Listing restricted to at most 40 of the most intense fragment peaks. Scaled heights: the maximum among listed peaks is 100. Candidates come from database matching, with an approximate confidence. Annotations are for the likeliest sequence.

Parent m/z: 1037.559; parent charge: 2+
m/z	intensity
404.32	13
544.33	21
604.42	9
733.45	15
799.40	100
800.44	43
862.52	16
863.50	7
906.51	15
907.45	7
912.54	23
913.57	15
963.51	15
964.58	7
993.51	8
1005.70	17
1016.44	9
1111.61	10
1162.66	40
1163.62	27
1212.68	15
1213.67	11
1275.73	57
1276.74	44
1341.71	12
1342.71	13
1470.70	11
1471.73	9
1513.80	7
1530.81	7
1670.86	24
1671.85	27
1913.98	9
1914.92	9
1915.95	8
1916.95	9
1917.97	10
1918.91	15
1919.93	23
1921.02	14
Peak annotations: 404.32 (b1), 544.33 (y5), 604.42 (b3), 733.45 (b4), 799.40 (y8), 800.44 (y8 M+1), 862.52 (b5), 863.50 (b5 M+1), 912.54 (y9), 913.57 (y9 M+1), 963.51 (b6), 964.58 (b6 M+1), 1016.44 (b7-H2O), 1111.61 (y11), 1162.66 (b8), 1163.62 (b8 M+1), 1212.68 (y12), 1213.67 (y12 M+1), 1275.73 (b9), 1276.74 (b9 M+1), 1341.71 (y13), 1342.71 (y13 M+1), 1470.70 (y14), 1471.73 (y14 M+1), 1513.80 (b12-NH3), 1530.81 (b12), 1670.86 (y16), 1671.85 (y16 M+1)
Putative IDs:
  (tmtpro)-VSLEETAQLPSAPQGSR, probability 0.99
PTMs: a TMTpro tag on the N-terminus
Chemical formula: C82[13C]7H149N23[15N]2O31
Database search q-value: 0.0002
Neutral mass: 2073.103 Da

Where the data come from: In terms of species, the sample is from Homo sapiens. Sample conditions: material: retina (macular punch inferior to fovea); mixed in multiplex: post-mortem interval 12 h and 18 h, 7 donors; fraction: high pH fraction 21% acetonitrile. enzyme=trypsin. Instrument: Orbitrap Eclipse; fragmentation: CID. Low-resolution MS/MS; allow 0.5 m/z on fragment masses.